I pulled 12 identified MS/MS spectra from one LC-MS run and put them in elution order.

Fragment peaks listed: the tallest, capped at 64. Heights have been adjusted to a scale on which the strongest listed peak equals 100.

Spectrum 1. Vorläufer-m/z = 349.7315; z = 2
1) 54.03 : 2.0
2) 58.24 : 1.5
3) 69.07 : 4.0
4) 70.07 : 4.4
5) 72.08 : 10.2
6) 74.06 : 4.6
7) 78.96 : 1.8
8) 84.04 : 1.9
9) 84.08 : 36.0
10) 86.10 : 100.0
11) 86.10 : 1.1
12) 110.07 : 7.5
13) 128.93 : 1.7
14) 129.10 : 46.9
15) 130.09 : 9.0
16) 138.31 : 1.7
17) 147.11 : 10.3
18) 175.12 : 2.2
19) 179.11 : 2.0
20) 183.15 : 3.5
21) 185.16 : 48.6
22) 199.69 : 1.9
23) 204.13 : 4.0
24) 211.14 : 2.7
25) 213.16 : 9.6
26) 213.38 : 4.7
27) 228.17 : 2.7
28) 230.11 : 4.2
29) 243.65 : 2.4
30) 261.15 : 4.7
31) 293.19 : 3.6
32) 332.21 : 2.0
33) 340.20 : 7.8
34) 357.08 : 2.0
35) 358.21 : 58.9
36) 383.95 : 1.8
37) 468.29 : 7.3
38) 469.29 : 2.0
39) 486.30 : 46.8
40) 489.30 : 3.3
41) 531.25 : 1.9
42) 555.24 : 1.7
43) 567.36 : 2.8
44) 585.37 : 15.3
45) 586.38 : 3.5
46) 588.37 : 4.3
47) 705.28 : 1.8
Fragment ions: y1+ +K (147.11); y2+ +G (204.13); y3+ +G (261.15); y4+ +P (358.21); y5+ +K (486.30); y5++ (243.65); y6+ +V (585.37); y6++ (293.19); b2+ +IV (213.16); y1-H2O+ (129.10); y1-NH3+ (130.09); y4-H2O+ (340.20); b4-NH3++ (211.14); a2+ (185.16); int. VK (228.17); Imm-P (70.07); Imm-V (72.08); Imm-K-NH3 (84.08); Imm-L/I (86.10)
Candidate: IVKPGGK
Confidence in the match: confident

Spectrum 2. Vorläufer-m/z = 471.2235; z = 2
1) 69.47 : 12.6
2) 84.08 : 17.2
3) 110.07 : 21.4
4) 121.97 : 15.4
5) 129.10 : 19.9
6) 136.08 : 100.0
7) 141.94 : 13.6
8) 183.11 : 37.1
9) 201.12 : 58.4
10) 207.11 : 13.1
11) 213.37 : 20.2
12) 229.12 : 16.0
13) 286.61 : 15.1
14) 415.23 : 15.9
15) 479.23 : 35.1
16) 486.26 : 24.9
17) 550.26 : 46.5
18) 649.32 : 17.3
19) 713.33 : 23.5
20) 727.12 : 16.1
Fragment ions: y4+ (479.23); y5+ +A (550.26); y6+ +Y (713.33); b2+ +EV (229.12); y1-H2O+ (129.10); y4-CH4SO+ (415.23); y5-CH4SO+ (486.26); a2+ (201.12); Imm-K-NH3 (84.08); Imm-Y (136.08)
Candidate: EVYANM[Oxidation]AK
Confidence in the match: fairly confident

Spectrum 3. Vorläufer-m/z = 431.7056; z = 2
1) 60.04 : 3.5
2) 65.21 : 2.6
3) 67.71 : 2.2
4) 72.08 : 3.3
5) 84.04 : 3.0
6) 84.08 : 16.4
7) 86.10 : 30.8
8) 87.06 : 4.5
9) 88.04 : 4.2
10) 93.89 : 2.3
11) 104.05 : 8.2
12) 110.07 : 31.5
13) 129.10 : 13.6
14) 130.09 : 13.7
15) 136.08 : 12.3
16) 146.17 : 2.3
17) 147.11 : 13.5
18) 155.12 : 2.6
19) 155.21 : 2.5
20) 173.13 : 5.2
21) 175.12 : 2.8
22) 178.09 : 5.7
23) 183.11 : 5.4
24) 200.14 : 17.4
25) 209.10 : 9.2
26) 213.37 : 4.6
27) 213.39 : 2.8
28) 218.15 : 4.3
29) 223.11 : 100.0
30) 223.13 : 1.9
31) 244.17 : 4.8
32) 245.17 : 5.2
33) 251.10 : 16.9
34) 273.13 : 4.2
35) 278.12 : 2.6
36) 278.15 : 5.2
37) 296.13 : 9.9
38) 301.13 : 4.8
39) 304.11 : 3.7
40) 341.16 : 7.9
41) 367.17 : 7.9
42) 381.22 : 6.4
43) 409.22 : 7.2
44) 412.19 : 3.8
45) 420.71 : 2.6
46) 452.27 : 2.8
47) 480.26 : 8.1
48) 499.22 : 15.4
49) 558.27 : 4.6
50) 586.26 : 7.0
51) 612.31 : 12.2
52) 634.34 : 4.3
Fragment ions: y3+ +HAN (341.16); y4+ +A (412.19); y5+ +S (499.22); y6+ +L (612.31); b2+ +SY (251.10); a1+ (60.04); a2+ (223.11); int. AH (209.10); int. SAH-H2O (278.12); int. SAH (296.13); int. SAHA (367.17); int. LSAH (409.22); Imm-L/I (86.10); Imm-N (87.06); Imm-H (110.07); Imm-Y (136.08)
Candidate: SYLSAHAN
Confidence in the match: confident

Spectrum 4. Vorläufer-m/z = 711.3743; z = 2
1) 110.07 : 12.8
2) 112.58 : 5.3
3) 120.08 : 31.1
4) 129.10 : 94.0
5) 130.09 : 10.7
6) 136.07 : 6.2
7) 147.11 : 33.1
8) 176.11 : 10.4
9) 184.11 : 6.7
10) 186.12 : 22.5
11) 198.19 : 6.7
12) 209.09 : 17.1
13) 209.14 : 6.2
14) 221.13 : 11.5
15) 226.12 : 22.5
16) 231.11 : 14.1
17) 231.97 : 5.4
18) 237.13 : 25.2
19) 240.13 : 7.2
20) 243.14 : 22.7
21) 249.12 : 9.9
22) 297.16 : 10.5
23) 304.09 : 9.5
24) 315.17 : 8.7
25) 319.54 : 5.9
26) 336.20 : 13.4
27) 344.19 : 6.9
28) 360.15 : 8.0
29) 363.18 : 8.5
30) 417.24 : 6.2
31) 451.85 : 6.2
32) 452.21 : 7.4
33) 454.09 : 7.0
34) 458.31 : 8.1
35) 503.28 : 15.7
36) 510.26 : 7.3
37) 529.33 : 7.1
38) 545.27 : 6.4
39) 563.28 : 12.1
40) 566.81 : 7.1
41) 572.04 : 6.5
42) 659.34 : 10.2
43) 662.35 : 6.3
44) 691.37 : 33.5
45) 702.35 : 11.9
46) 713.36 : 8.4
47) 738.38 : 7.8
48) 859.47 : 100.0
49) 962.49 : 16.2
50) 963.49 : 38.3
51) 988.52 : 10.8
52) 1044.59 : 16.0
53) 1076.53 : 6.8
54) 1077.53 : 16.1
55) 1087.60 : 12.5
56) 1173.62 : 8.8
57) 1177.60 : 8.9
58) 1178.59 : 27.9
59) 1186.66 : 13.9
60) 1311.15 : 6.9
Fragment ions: y1+ +K (147.11); y6+ (691.37); y8+ +PA (859.47); y10+ +GK (1044.59); y11+ +E (1173.62); b2+ +FT (249.12); b5+ +EGK (563.28); y1-H2O+ (129.10); y1-NH3+ (130.09); b2-H2O+ (231.11); b3-H2O+ (360.15); b5-H2O+ (545.27); b7-H2O+ (713.36); a2+ (221.13); int. EGK-H2O (297.16); int. EGK (315.17); Imm-F (120.08)
Candidate: FTEGKPAPNSFVK
Confidence in the match: fairly confident

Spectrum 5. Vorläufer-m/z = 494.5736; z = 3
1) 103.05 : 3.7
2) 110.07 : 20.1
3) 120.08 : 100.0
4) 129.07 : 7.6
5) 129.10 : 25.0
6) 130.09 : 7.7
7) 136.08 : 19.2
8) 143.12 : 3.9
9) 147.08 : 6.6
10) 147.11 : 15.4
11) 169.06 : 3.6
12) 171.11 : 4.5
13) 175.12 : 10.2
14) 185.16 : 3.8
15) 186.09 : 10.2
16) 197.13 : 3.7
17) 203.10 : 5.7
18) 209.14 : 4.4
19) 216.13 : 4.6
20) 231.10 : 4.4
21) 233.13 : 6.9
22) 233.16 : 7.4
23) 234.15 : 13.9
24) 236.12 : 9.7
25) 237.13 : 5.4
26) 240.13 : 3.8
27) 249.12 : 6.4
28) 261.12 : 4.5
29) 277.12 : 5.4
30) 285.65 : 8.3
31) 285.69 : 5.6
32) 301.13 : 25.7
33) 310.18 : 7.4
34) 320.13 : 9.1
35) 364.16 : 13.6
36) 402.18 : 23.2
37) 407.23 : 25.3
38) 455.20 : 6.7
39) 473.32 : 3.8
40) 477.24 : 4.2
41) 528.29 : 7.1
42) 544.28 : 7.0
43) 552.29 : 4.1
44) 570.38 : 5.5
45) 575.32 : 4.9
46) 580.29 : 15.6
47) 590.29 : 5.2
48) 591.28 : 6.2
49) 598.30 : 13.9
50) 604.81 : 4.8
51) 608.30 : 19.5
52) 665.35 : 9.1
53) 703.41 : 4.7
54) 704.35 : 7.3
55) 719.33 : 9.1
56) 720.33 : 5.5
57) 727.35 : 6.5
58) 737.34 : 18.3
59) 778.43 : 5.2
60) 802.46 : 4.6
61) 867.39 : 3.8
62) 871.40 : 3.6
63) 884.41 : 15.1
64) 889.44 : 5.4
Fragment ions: y1+ +K (147.11); y2+ +Y (310.18); y3+ +P (407.23); y5+ +NS (608.30); y6+ +E (737.34); y7+ +F (884.41); b2+ +YH (301.13); b3+ +T (402.18); b5+ +PV (598.30); y1-H2O+ (129.10); y1-NH3+ (130.09); y2-NH3++ (147.08); y5-H2O+ (590.29); y5-NH3+ (591.28); y6-H2O+ (719.33); y6-NH3+ (720.33); y7-NH3+ (867.39); b5-H2O+ (580.29); b6-H2O+ (727.35); int. PV (197.13); int. PY-CO (233.13); int. FE-CO (249.12); int. PY (261.12); int. FE (277.12); Imm-H (110.07); Imm-F (120.08); Imm-Y (136.08)
Candidate: YHTPVFENSPYK
Confidence in the match: confident

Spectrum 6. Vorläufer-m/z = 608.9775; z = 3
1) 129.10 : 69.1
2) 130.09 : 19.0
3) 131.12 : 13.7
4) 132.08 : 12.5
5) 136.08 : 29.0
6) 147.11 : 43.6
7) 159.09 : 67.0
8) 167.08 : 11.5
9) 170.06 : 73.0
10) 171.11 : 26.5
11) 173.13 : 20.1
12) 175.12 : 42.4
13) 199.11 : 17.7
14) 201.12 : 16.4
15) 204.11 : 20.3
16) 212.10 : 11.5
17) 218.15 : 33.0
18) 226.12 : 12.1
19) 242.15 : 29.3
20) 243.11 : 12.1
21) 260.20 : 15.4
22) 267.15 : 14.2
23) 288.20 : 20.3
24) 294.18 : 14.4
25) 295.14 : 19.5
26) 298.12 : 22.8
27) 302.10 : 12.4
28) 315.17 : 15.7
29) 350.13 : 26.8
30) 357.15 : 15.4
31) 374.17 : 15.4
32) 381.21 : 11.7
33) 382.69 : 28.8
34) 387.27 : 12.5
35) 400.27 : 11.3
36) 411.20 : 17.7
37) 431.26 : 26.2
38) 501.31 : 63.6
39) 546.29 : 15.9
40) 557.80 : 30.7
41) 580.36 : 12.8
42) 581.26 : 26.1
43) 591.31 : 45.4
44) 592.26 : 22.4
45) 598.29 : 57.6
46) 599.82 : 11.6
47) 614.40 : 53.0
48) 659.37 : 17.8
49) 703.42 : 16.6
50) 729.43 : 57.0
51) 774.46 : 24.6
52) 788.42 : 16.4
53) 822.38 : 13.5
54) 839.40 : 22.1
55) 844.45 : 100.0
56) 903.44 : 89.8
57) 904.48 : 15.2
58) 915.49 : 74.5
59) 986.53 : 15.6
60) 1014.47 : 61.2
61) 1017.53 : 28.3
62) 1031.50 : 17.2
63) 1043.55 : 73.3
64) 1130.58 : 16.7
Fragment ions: y1+ +R (175.12); y2+ +I (288.20); y3+ +V (387.27); y4+ +N (501.31); y5+ +I (614.40); y6+ +D (729.43); y7+ +D (844.45); y8+ +A (915.49); y9+ +A (986.53); y10+ +G (1043.55); y11+ +S (1130.58); b2+ +LQ (242.15); b5+ +QNN (598.29); b8+ +PSG (839.40); b5-NH3+ (581.26); b8-NH3+ (822.38); int. ADD (302.10); int. QNN (357.15)
Candidate: LQQNNPSGAADDINVIR
Confidence in the match: confident
Another precursor seems to contribute: WQDELDGGVAK [z=2] - y1+ (147.11); y2+ (218.15); y5+ (431.26); y6+ (546.29); y7+ (659.37); y8+ (788.42); y9+ (903.44); y10+ (1031.50)

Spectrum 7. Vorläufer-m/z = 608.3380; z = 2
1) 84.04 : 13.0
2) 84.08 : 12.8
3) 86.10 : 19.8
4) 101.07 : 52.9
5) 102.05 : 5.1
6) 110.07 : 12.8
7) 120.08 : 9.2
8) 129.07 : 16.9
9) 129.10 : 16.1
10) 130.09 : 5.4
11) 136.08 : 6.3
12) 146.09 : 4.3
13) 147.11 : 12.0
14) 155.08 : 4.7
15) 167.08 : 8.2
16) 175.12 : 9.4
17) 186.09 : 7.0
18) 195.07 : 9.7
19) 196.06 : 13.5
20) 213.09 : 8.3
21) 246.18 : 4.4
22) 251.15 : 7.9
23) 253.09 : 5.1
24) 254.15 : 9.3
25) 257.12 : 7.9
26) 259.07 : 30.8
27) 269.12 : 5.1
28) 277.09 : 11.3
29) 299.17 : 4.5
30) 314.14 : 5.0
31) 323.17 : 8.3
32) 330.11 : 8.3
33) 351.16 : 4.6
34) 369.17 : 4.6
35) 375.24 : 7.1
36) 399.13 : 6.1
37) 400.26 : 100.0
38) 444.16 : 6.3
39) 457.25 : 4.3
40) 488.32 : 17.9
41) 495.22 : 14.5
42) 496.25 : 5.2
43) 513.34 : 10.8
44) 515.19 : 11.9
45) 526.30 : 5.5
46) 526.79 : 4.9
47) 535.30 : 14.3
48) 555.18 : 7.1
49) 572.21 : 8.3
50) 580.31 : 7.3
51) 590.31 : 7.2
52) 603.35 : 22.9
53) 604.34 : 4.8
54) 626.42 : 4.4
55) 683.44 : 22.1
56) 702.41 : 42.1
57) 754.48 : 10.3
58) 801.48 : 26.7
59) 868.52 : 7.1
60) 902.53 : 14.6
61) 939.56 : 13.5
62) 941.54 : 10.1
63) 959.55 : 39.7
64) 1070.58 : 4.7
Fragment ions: y1+ +R (175.12); y3+ +TV (375.24); y4+ +L (488.32); y5+ +D (603.35); y6+ +V (702.41); y7+ +V (801.48); y8+ +T (902.53); y9+ +G (959.55); b2+ +GA (129.07); b3+ +Q (257.12); b4+ +G (314.14); y9-H2O+ (941.54); y10-NH3+ (1070.58); y10-H2O++ (535.30); b6-H2O+ (496.25); a2+ (101.07); Imm-Q-NH3 (84.04); Imm-L/I (86.10)
Candidate: GAQGTVVDLTVR
Confidence in the match: confident
Another precursor seems to contribute: EM[Oxidation]ANAGLIPGVK [z=2] - y1+ (147.11); y2+ (246.18); b2+ (277.09); y4+ (400.26); y5+ (513.34); y6+ (626.42); y7+ (683.44); y8+ (754.48); y9+ (868.52); y10+ (939.56)

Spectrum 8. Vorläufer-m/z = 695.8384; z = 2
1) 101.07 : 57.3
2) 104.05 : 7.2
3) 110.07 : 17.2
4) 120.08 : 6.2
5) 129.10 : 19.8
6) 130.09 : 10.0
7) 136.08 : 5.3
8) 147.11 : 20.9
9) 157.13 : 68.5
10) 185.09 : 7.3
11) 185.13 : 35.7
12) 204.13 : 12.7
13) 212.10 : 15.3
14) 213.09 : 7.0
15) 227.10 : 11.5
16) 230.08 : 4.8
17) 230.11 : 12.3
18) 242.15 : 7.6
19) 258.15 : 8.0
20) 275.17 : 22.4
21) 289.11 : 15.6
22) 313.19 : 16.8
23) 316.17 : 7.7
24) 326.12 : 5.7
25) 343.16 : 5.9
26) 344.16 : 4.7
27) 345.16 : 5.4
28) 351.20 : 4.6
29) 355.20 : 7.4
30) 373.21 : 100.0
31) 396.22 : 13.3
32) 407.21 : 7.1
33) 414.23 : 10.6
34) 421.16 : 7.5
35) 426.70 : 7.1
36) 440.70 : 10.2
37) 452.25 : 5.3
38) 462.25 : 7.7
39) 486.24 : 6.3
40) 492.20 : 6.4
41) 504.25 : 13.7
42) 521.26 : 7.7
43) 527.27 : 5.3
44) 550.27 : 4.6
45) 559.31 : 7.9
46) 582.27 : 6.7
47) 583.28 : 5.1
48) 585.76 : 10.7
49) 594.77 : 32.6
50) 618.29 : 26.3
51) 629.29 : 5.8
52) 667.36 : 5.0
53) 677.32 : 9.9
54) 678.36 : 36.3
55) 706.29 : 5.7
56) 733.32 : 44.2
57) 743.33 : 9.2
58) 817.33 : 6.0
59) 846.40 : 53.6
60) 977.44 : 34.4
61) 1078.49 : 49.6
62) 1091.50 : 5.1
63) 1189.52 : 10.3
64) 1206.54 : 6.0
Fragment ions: y1+ +K (147.11); y3+ +PE (373.21); y4+ +M (504.25); y5+ +N (618.29); y6+ +D (733.32); y7+ +I (846.40); y8+ +M (977.44); y9+ +T (1078.49); b2+ +AL (185.13); b3+ +Q (313.19); b4+ +T (414.23); y1-H2O+ (129.10); y1-NH3+ (130.09); y2-H2O+ (258.15); y3-H2O+ (355.20); y4-H2O+ (486.24); y10-NH3+ (1189.52); y10-H2O++ (594.77); b4-H2O+ (396.22); b5-H2O+ (527.27); a2+ (157.13); int. QT-H2O (212.10); int. PE (227.10); int. DN (230.08); int. QT (230.11); int. LQ (242.15); int. IDN (343.16); Imm-Q (101.07); Imm-M (104.05)
Candidate: ALQTMIDNMPEK
Confidence in the match: confident

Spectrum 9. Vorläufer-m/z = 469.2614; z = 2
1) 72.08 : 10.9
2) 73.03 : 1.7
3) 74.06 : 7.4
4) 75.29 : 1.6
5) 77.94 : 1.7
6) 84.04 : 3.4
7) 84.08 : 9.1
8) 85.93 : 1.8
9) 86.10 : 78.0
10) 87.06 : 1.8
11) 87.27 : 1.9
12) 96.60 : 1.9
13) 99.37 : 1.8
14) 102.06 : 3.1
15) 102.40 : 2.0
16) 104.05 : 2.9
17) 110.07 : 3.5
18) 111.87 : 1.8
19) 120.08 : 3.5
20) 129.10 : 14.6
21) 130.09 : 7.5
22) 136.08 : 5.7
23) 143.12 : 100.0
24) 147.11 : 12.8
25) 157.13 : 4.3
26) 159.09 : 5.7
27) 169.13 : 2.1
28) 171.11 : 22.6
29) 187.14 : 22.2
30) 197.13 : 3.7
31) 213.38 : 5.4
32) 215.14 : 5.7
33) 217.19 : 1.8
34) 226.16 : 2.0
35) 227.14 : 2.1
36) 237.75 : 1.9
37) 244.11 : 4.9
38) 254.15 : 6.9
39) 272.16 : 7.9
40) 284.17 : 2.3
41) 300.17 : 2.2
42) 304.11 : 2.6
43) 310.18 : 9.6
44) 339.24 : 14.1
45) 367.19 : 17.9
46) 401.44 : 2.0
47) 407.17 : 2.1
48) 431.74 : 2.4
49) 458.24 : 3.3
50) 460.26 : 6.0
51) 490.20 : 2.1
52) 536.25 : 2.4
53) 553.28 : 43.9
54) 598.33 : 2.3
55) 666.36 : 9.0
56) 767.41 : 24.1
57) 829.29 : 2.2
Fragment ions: y1+ +K (147.11); y2+ +Y (310.18); y3+ +G (367.19); y4+ +W (553.28); y5+ +I (666.36); y6+ +T (767.41); b2+ +GL (171.11); b3+ +T (272.16); y1-H2O+ (129.10); y1-NH3+ (130.09); y4-NH3+ (536.25); y7-H2O++ (431.74); b3-H2O+ (254.15); a2+ (143.12); prec-H2O++ (460.26); int. LT-CO (187.14); int. LT-H2O (197.13); int. LT (215.14); int. WG (244.11); int. IW (300.17); int. WGY (407.17); int. TIWG (458.24); Imm-T (74.06); Imm-K-NH3 (84.08); Imm-L/I (86.10); Imm-Y (136.08); Imm-W (159.09)
Candidate: GLTIWGYK
Confidence in the match: confident

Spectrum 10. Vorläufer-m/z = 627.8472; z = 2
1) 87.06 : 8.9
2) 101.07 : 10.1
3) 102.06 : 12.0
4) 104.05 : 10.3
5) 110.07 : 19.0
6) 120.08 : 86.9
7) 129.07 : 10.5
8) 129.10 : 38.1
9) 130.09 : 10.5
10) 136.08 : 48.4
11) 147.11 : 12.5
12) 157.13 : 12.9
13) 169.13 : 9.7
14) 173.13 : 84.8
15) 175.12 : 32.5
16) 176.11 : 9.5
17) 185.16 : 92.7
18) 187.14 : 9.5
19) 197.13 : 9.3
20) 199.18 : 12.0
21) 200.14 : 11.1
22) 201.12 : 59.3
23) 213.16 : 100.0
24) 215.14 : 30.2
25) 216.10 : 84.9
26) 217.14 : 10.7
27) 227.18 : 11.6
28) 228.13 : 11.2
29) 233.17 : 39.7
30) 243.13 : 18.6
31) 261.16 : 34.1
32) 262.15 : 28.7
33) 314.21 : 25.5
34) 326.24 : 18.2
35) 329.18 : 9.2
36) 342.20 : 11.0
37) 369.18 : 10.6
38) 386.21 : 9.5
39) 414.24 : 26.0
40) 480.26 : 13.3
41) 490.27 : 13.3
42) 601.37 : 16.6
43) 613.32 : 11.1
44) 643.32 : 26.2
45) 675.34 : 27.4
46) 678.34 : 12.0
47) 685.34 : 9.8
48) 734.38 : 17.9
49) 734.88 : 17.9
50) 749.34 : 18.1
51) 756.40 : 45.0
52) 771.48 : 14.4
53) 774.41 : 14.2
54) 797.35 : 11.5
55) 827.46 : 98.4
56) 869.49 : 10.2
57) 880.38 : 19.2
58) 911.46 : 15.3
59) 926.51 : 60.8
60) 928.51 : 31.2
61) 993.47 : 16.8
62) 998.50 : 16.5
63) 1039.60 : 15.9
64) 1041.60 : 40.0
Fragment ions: y1+ +R (175.12); y4+ +GTF (480.26); y5+ +Y (643.32); y6+ +L (756.40); y7+ +I (869.49); y8+ +G (926.51); y9+ +I (1039.60); b2+ +TN (216.10); b3+ +I (329.18); b4+ +G (386.21); b4-NH3+ (369.18); Imm-N (87.06); Imm-F (120.08); Imm-Y (136.08)
Candidate: TNIGILYGTFR
Confidence in the match: confident
Another precursor seems to contribute: VLLTPELIAER [z=2] - b2+ (213.16); b3+ (326.24); y5+ (601.37); y7+ (827.46); y8+ (928.51); y9+ (1041.60)

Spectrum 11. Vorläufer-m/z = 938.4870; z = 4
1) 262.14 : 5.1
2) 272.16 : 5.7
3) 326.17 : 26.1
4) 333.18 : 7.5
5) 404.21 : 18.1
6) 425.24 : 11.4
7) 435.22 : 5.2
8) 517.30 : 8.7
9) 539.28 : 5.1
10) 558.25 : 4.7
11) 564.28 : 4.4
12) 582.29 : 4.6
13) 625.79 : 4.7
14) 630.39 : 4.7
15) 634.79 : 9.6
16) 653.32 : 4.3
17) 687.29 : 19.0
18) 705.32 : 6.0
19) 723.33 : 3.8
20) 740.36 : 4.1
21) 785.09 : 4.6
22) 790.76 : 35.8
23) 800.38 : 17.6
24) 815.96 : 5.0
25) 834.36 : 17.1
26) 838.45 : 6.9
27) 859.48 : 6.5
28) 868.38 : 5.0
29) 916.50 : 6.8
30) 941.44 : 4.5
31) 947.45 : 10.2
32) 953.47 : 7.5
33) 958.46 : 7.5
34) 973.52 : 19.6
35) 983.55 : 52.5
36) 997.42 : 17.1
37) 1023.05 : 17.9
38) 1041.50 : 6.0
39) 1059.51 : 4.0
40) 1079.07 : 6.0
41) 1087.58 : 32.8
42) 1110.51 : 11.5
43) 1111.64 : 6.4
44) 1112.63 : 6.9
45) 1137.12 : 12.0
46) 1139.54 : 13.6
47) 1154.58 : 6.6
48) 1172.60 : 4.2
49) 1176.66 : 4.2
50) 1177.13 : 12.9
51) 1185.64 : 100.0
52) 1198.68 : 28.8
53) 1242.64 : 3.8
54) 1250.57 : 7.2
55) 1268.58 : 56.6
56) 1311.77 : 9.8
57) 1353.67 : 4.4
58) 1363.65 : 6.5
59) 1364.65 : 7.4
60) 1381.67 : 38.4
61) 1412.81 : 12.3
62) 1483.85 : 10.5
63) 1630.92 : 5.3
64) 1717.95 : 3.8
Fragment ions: y2+ +DK (262.14); y3+ +A (333.18); y4+ +A (404.21); y5+ +I (517.30); y6+ +L (630.39); y10+ (983.55); y11+ +K (1111.64); y12+ +S (1198.68); y13+ +I (1311.77); y14+ +T (1412.81); y15+ +A (1483.85); y16+ +F (1630.92); y16++ (815.96); y17+ +S (1717.95); y17++ (859.48); y18++ +N (916.50); y19++ +N (973.52); y20++ +V (1023.05); y21++ +E (1087.58); y22++ +V (1137.12); y23++ +P (1185.64); y23+++ (790.76); b3+ +GTI (272.16); b4+ +Y (435.22); b5+ +F (582.29); b7+ +KQ (838.45); b8+ +D (953.47); b10+ +GE (1139.54); b11+ +E (1268.58); b11++ (634.79); b12+ +I (1381.67); y21-NH3++ (1079.07); y23-NH3++ (1177.13); b5-H2O+ (564.28); b11-H2O+ (1250.57); b11-H2O++ (625.79); b12-H2O+ (1363.65); a12+ (1353.67); int. PVE (326.17); int. PVEV (425.24); int. PVEVN (539.28); int. PVEVNN (653.32); b12-H2O+ isotope (1364.65)
Candidate: GTIYFKQDGEEIPVEVNNSFATISKPNAALIAADK
Confidence in the match: confident

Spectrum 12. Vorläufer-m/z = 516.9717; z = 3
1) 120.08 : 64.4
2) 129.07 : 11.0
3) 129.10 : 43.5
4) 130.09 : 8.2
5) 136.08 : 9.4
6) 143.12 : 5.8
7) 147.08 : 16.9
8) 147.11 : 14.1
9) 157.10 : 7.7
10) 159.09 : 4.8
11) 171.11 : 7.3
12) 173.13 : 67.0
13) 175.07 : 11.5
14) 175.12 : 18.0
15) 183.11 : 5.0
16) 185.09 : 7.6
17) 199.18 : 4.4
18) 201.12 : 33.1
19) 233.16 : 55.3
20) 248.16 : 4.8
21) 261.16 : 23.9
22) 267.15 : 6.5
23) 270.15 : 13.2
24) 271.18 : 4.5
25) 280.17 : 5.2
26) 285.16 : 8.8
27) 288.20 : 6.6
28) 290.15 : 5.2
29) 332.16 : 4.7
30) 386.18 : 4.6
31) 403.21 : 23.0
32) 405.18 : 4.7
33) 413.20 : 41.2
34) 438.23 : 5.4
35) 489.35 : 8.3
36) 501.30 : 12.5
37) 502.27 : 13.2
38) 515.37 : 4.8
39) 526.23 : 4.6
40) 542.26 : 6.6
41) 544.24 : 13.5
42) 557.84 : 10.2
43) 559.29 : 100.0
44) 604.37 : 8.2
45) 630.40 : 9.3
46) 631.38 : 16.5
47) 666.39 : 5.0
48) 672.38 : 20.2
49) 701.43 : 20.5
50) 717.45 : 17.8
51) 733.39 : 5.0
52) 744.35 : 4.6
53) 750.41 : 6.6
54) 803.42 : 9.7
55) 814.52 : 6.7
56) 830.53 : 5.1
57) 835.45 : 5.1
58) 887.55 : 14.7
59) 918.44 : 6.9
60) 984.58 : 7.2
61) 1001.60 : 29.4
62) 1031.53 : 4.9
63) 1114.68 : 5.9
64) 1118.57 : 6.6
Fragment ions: y1+ +K (147.11); y2+ +T (248.16); y4+ +KL (489.35); y5+ +D (604.37); y6+ +L (717.45); y7+ +I (830.53); y8+ +G (887.55); y9+ +N (1001.60); y9++ (501.30); y10+ +I (1114.68); y10++ (557.84); y11++ +F (631.38); b2+ +SS (175.07); y1-H2O+ (129.10); y1-NH3+ (130.09); y9-NH3+ (984.58); b3-H2O+ (270.15); a2+ (147.08); int. ING (285.16); Imm-F (120.08)
Candidate: SSIFINGILDKLTK
Confidence in the match: confident
Another precursor seems to contribute: SIMPSIDMLGVNNR [z=3] - y1+ (175.12); b2+ (201.12); b3+ (332.16); y3+ (403.21); y4+ (502.27); y5+ (559.29); y6+ (672.38); b7+ (744.35); y7+ (803.42); y8+ (918.44); y9+ (1031.53); y10+ (1118.57)

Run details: Sample: Maribacter sp. MAR_2009_72. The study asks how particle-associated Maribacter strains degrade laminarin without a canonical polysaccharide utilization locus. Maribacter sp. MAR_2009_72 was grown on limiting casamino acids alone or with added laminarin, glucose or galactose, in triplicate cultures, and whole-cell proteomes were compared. The sample: strain: MAR_2009_72 (DSM 29384); material: cells; medium: HaHa_100V with 0.3 g/L casamino acids; treatment: galactose; dose: 2 g/L; time: harvest at OD600 0.25. Proteins were proteolysed with trypsin. Fragment spectra were generated by HCD and measured on Q Exactive HF.